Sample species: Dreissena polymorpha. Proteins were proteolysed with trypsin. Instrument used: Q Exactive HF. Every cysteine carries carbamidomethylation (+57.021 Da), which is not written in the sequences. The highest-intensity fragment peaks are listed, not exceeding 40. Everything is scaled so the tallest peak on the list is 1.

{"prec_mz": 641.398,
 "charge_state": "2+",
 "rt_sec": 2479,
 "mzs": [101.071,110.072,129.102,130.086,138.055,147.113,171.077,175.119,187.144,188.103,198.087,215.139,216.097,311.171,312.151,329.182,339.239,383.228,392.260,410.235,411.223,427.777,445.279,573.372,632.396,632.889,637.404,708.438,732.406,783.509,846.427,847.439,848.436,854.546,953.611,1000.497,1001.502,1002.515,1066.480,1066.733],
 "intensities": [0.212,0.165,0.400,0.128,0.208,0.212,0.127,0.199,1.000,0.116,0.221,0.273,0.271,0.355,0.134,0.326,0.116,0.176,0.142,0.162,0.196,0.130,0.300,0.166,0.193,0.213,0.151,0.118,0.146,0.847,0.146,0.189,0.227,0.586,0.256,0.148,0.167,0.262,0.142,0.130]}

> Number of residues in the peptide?
Length: 12 residues.

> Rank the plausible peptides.
QSLVAPLKGQLK
Reliability: 0.99
Lower-ranked matches: none in contention

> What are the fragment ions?
y1 147.113
y4 445.279
y5 573.372
y7 783.509
y7++ 392.260
y8 854.546
y8++ 427.777
y9 953.611
b2 216.097
b3 329.182
y1-H2O 129.102
y1-NH3 130.086
b2-H2O 198.087
b3-H2O 311.171
b3-NH3 312.151
b4-H2O 410.235
b4-NH3 411.223
a1 101.071
a2 188.103
precursor-H2O++ 632.396
precursor-NH3++ 632.889
PLK internal 339.239
PLKGQL internal 637.404

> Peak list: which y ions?
y1, y4, y5, y7, y8 and y9.

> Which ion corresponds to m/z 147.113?
Peak at m/z 147.113, assigned y1: the last residue (K), charge 1+.

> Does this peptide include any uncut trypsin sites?
Cleavage did not occur after K8; the total is 1.

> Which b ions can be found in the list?
b2 and b3.